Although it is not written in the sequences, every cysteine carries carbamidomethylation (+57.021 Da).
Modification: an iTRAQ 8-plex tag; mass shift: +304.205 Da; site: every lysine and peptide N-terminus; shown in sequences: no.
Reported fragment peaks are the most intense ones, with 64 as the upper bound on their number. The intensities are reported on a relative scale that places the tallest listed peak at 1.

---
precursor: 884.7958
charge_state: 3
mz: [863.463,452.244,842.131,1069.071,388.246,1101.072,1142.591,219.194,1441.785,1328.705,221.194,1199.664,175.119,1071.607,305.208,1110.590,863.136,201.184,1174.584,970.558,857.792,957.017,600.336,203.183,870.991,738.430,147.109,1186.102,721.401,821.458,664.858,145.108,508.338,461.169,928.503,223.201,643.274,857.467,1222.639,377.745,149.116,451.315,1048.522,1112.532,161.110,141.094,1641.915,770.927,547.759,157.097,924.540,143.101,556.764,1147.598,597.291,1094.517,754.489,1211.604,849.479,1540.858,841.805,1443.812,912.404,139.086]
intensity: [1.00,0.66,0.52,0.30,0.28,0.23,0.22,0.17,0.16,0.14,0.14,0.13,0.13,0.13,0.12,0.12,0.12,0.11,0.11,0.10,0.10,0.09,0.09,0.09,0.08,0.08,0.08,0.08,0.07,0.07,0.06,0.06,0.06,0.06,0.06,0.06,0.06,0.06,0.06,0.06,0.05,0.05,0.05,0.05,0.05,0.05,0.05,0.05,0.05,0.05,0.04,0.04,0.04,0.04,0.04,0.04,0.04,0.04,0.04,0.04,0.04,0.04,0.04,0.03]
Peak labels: {"y1": 175.119, "y3^2": 377.745, "b1": 452.244, "int(PTM(+15.99)D)": 461.169, "y7^2": 600.336, "y8^2": 664.858, "y9^2": 721.401, "y3": 754.489, "y10^2": 770.927, "y11^2": 821.458, "precursor-64^3": 863.463, "y12^2": 870.991, "b5": 912.404, "y13^2": 928.503, "y5": 970.558, "b7-64": 1048.522, "y16-64^2": 1069.071, "y6": 1071.607, "b7-18": 1094.517, "y16^2": 1101.072, "b7": 1112.532, "b8-64": 1147.598, "y7": 1199.664, "b8": 1211.604, "y8": 1328.705, "y9": 1441.785, "y10": 1540.858, "y11": 1641.915}
ID: M(+15.99)PTM(+15.99)DVTVLEQTSEFKR (99%)
Modified residues: oxidation on M1 and oxidation on M4; Formula: C100[13C]14H190N28[15N]2O37S2; Theoretical neutral mass: 2651.3760 Da; Backbone bonds with an ion: 12 of 16; Protein: Zeaxanthin epoxidase (ZEP3, B7FUR7); Species: Phaeodactylum tricornutum; Stretches of unproven order: P2-M4, S13-E14, F15-K16

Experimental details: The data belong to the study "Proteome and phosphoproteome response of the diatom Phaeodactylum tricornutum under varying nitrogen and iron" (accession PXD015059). Organism of origin: Phaeodactylum tricornutum. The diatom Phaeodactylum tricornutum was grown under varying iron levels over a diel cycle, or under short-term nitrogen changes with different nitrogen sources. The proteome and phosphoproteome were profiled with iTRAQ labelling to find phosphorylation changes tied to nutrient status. Sample details: material: cells. Enzymatic digestion was performed using trypsin. What were the spectra measured on? LTQ Orbitrap Velos.